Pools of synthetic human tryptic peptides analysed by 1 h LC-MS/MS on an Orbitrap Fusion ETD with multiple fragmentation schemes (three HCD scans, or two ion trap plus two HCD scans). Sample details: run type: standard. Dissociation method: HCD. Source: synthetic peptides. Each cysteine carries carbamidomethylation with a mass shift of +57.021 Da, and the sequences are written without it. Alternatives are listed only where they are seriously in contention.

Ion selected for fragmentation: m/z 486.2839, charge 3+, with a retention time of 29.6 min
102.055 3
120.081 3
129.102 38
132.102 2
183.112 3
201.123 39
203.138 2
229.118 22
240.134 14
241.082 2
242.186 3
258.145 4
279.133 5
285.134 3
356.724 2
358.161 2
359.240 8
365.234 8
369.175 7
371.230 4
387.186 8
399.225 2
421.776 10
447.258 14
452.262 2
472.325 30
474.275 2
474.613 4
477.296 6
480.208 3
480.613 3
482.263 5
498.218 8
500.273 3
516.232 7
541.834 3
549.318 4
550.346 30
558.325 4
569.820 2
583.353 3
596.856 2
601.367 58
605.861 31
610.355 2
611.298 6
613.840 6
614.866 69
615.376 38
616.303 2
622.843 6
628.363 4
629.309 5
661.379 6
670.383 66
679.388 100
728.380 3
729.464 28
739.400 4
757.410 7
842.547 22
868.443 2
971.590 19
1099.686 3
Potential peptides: {"VEEKELKEIRAL": 0.99}
Molecular formula: C64H113N17O21 | Precursor error: +0.1 ppm | Explained intensity: 76% | Backbone bonds with an ion: 11 of 11 | Precursor neutral mass: 1455.830 Da
Peaks accounted for:
132.102,y_1
203.138,y_2
359.240,y_3
472.325,y_4
601.367,y_5
729.464,y_6
365.234,y_6^2+
842.547,y_7
421.776,y_7^2+
971.590,y_8
1099.686,y_9
550.346,y_9^2+
614.866,y_10^2+
679.388,y_11^2+
229.118,b_2
358.161,b_3
728.380,b_6
583.353,y_5-18
356.724,y_6-17^2+
477.296,y_8-18^2+
541.834,y_9-17^2+
605.861,y_10-18^2+
670.383,y_11-18^2+
201.123,a_2
480.613,p-17^3+
240.134,EK-18 internal
242.186,LK internal
258.145,EK internal
369.175,EEK-18 internal
371.230,KEL internal
387.186,EEK internal
500.273,EKEL internal
516.232,EEKE internal
102.055,imm(E)